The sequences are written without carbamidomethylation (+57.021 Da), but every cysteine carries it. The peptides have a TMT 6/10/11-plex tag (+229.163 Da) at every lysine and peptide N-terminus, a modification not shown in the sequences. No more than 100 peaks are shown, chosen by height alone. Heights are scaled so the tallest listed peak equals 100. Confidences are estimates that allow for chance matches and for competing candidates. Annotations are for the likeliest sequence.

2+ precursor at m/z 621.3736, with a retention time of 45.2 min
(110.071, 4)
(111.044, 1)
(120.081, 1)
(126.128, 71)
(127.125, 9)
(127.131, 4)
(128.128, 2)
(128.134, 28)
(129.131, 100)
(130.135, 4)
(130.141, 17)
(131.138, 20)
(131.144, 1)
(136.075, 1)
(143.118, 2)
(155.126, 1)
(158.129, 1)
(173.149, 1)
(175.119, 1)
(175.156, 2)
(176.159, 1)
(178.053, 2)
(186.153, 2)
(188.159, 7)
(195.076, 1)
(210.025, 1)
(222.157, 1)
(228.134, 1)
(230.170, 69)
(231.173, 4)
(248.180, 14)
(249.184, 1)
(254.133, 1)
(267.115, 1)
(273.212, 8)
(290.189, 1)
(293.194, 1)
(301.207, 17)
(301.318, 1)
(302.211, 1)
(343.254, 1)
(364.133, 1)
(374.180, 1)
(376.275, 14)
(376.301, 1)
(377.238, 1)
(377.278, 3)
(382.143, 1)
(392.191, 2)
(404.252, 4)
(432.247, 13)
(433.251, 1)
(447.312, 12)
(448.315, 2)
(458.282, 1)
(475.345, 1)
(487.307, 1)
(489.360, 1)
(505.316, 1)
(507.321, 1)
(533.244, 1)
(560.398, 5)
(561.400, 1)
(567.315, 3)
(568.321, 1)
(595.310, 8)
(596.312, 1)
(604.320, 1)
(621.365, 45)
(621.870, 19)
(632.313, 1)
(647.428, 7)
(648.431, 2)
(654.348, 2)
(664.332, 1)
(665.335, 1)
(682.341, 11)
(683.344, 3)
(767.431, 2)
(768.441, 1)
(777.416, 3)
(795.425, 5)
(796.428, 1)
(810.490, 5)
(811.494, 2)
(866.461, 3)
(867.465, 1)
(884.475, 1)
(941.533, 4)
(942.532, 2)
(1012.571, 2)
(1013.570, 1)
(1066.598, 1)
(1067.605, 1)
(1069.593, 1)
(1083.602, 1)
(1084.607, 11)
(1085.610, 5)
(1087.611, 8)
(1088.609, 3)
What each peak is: 376.275 y1 | 447.312 y2 | 560.398 y3 | 647.428 y4 | 810.490 y5 | 941.533 y6 | 301.207 b1 | 432.247 b2 | 595.310 b3 | 682.341 b4 | 795.425 b5 | 866.461 b6 | 664.332 b4-H2O | 777.416 b5-H2O | 273.212 a1 | 404.252 a2 | 567.315 a3 | 654.348 a4 | 767.431 a5 | 621.365 p^2 | 364.133 int(MYS-H2O) | 382.143 int(MYS) | 136.075 imm. Y | 230.170 tag ion | 126.128 reporter ion | 127.125 reporter ion | 127.131 reporter ion | 128.128 reporter ion | 128.134 reporter ion | 129.131 reporter ion | 130.135 reporter ion | 130.141 reporter ion | 131.138 reporter ion | 131.144 reporter ion | 231.173 tag ion 13C | 302.211 b1 13C | 377.278 y1 13C | 433.251 b2 13C | 448.315 y2 13C | 561.400 y3 13C | 568.321 a3 13C | 596.312 b3 13C | 621.870 p^2 13C | 648.431 y4 13C | 665.335 b4-H2O 13C | 683.344 b4 13C | 768.441 a5 13C | 796.428 b5 13C | 811.494 y5 13C | 867.465 b6 13C | 942.532 y6 13C
Shortlist:
1. AMYSIAK (confidence 0.90)
Calculated mass: 1240.7255 Da; Backbone bonds with an ion: 6 of 6; Observed mass: 1240.733 Da; Residues the ladder does not order: none

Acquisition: Protease: trypsin.